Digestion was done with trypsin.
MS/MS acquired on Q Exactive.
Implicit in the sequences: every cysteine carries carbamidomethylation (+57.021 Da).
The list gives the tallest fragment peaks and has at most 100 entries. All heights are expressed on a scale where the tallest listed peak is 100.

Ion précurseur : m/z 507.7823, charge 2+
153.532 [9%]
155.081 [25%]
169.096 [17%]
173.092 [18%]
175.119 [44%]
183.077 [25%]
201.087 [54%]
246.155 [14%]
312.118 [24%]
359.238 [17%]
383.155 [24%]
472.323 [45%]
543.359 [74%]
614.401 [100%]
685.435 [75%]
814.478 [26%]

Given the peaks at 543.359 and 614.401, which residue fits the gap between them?
The gap comes to 71.042. The residue that fits is alanine (A), residue mass 71.037.

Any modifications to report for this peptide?
Nope.

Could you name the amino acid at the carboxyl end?
R (arginine).

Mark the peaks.
614.401 y6, 685.435 y7, 543.359 y5, 201.087 b2, 472.323 y4, 175.119 y1, 814.478 y8, 183.077 b2-H2O, 312.118 b3-H2O, 383.155 b4-H2O, 173.092 a2, 359.238 y3, 246.155 y2

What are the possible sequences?
EAEAAALLAR (99%)